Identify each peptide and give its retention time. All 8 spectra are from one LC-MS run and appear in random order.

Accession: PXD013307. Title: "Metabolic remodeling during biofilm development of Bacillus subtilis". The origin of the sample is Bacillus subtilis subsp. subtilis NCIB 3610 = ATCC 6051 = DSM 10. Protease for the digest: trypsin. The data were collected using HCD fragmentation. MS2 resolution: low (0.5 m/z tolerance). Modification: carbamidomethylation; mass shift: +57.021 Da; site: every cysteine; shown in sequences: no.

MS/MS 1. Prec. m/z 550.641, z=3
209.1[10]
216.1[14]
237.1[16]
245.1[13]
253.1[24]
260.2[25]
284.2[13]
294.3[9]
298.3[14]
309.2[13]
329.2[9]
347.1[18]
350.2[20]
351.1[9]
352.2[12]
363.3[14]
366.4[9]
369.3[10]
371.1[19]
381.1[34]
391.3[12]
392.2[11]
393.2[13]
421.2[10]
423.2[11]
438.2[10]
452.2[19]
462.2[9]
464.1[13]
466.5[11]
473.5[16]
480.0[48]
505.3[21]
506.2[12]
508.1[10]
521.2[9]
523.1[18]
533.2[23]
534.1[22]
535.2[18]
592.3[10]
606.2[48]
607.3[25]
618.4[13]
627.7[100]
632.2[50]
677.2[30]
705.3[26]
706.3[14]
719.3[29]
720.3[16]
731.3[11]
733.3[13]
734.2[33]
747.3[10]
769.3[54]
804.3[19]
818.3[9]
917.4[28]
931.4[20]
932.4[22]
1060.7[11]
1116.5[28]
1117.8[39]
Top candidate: LAIVHGGGPEITNMLK [secure]
Peak annotations: y2 = 260.2; y3 = 391.3; y4 = 505.3; y4²⁺ = 253.1; y5 = 606.2; y6 = 719.3; y11 = 1116.5; y12²⁺ = 627.7; y13²⁺ = 677.2; y14²⁺ = 733.3; y15²⁺ = 769.3; b3 = 298.3; b8 = 705.3; b10 = 931.4; b10²⁺ = 466.5; y5 M+1 = 607.3; b8 M+1 = 706.3; y6 M+1 = 720.3
Eluted at 42.9 min

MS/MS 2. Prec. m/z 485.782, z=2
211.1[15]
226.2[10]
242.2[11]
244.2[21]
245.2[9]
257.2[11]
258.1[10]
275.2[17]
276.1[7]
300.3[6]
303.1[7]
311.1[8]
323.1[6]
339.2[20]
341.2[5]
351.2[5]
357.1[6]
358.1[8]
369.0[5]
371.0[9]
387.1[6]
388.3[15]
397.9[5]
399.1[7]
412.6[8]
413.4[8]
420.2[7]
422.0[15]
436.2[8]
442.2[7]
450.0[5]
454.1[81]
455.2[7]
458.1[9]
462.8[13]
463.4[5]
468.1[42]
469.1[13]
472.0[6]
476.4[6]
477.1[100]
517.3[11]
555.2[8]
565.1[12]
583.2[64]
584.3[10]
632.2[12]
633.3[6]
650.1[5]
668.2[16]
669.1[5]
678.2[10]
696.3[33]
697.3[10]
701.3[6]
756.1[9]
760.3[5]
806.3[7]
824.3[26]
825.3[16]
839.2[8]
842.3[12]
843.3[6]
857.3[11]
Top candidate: LPQDIKEK [secure]
Peak annotations: y4 = 517.3; y5 = 632.2; y6 = 760.3; y7 = 857.3; b2 = 211.1; b3 = 339.2; b4 = 454.1; b7 = 824.3; y3-NH3 = 387.1; b4-H2O = 436.2; b6-NH3 = 678.2; b7-H2O = 806.3; a3 = 311.1; parent-H2O²⁺ = 477.1; b4 M+1 = 455.2; y5 M+1 = 633.3; b7 M+1 = 825.3
Eluted at 17.8 min

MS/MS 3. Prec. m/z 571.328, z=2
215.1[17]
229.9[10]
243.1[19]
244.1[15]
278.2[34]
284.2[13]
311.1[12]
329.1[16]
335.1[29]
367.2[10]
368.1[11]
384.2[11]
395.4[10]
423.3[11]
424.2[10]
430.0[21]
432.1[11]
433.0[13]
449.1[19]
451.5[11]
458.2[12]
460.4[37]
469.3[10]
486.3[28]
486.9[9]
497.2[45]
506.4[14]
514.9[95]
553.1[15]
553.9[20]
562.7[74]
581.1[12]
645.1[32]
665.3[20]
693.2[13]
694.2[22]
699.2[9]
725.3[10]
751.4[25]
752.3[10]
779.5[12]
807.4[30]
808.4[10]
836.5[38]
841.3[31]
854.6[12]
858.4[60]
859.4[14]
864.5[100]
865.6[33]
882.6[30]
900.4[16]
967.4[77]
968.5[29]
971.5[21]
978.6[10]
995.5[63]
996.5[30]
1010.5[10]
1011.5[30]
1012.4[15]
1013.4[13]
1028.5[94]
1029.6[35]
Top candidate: IGIGRPVNGMK [secure]
Peak annotations: y2 = 278.2; y3 = 335.1; y4 = 449.1; y6 = 645.1; y8 = 858.4; y9 = 971.5; y9²⁺ = 486.3; y10 = 1028.5; y10²⁺ = 514.9; b3 = 284.2; b5 = 497.2; b7 = 693.2; b8 = 807.4; b9 = 864.5; b10 = 995.5; y4-NH3 = 432.1; a5 = 469.3; parent-H2O²⁺ = 562.7; b8 M+1 = 808.4; y8 M+1 = 859.4; b9 M+1 = 865.6; b10 M+1 = 996.5; y10 M+1 = 1029.6
Eluted at 26.2 min

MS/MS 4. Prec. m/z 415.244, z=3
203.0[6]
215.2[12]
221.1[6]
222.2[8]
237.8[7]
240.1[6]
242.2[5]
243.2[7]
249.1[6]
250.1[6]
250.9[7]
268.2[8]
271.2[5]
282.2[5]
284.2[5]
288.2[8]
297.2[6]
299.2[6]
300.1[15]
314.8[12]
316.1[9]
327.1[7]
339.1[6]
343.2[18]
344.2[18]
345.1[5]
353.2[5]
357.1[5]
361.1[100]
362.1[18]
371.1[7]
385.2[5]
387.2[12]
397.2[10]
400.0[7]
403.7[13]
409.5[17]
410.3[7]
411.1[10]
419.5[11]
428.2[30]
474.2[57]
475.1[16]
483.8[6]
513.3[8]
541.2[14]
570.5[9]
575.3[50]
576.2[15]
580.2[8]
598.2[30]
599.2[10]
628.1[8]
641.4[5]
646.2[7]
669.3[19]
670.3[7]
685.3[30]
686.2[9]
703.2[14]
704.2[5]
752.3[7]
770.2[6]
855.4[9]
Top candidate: KLEGLGATIWR [secure]
Peak annotations: y2 = 361.1; y3 = 474.2; y4 = 575.3; y4²⁺ = 288.2; y5 = 646.2; y6 = 703.2; b2 = 242.2; b3 = 371.1; b4 = 428.2; b5 = 541.2; b5²⁺ = 271.2; b6 = 598.2; b6²⁺ = 300.1; b7 = 669.3; y5-H2O²⁺ = 314.8; b3-H2O = 353.2; b4-NH3 = 411.1; b6-H2O = 580.2; parent-H2O³⁺ = 409.5; y2 M+1 = 362.1; y3 M+1 = 475.1; y4 M+1 = 576.2; b6 M+1 = 599.2; b7 M+1 = 670.3; y6 M+1 = 704.2
Eluted at 39.5 min

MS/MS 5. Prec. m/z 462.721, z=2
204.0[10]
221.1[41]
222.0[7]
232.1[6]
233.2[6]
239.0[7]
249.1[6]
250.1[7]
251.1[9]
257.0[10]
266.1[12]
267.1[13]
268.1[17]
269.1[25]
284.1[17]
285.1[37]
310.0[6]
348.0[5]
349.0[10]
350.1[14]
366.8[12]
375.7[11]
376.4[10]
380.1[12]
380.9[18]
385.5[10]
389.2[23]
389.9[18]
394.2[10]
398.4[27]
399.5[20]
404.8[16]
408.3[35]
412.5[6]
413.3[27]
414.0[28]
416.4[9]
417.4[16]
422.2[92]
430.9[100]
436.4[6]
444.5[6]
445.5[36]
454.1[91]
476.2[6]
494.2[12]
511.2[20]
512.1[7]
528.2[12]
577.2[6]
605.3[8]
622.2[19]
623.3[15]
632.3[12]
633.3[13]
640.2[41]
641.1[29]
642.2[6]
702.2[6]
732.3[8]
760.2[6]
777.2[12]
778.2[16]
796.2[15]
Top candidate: M(ox)HELNHK [secure]
Peak annotations: y2 = 284.1; y4 = 511.2; y5 = 640.2; y6 = 777.2; y6²⁺ = 389.2; b2 = 285.1; b3 = 414.0; b6 = 778.2; y4-NH3 = 494.2; y5-H2O = 622.2; a2 = 257.0; y2-NH3 or b2-H2O = 267.1; parent-H2O²⁺ = 454.1; y4 M+1 = 512.1
Eluted at 14.0 min

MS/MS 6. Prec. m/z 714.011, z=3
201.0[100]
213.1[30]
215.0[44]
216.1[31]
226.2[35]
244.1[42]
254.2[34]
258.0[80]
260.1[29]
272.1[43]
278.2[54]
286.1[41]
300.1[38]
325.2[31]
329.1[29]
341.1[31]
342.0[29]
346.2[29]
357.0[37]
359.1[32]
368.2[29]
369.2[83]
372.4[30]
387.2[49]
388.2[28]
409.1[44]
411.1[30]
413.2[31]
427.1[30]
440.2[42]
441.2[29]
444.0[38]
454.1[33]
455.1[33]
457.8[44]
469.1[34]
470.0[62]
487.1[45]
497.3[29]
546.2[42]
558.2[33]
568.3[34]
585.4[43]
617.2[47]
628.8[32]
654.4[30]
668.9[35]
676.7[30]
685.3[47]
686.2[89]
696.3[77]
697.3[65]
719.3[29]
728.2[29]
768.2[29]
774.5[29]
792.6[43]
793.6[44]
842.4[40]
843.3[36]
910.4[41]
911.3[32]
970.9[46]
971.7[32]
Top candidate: SIADAVTLTNDEHGVAHMMK [secure]
Peak annotations: y2 = 278.2; y3 = 409.1; y4 = 546.2; y5 = 617.2; y8 = 910.4; y14²⁺ = 792.6; y15²⁺ = 842.4; y18²⁺ = 970.9; b2 = 201.0; b3 = 272.1; b4 = 387.2; y2-H2O = 260.1; a3 = 244.1; y12²⁺ or y19³⁺ = 685.3
Eluted at 37.9 min

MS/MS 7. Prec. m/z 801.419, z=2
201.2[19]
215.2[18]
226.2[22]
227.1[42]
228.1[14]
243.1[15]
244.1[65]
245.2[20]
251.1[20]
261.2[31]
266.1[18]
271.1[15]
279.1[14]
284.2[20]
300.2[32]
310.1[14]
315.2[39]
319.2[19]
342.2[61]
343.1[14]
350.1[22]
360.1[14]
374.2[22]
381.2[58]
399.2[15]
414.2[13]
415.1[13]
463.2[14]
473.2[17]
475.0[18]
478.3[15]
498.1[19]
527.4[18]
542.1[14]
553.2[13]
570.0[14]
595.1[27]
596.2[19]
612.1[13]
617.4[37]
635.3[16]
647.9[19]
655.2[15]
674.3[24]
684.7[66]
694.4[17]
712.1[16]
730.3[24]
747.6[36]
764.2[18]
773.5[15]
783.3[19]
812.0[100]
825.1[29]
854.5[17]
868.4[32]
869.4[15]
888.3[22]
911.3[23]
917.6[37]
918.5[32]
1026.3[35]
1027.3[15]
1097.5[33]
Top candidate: ILDYADFFGSVINK [secure]
Peak annotations: y2 = 261.2; y3 = 374.2; y4 = 473.2; y6 = 617.4; y7 = 764.2; y8 = 911.3; y9 = 1026.3; y10 = 1097.5; b2 = 227.1; b3 = 342.2; y2-H2O = 243.1; y9 M+1 = 1027.3
Eluted at 59.7 min

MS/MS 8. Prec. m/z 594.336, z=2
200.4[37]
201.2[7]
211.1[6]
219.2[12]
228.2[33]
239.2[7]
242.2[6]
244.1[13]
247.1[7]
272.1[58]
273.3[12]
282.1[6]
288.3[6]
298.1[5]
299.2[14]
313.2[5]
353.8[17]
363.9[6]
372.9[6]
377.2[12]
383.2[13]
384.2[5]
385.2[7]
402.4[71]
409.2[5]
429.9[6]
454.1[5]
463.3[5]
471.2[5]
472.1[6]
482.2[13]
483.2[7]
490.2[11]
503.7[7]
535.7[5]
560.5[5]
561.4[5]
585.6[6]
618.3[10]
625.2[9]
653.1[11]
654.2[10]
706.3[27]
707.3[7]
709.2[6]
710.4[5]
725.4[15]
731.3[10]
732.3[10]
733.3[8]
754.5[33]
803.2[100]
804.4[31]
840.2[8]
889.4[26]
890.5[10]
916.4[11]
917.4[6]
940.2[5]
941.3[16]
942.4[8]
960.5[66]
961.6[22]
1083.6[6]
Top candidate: NIASALQLTEK [secure]
Peak annotations: y3 = 377.2; y4 = 490.2; y5 = 618.3; y6 = 731.3; y8 = 889.4; y9 = 960.5; b2 = 228.2; b3 = 299.2; b2-NH3 = 211.1; b3-NH3 = 282.1; y8 M+1 = 890.5; y9 M+1 = 961.6
Eluted at 38.8 min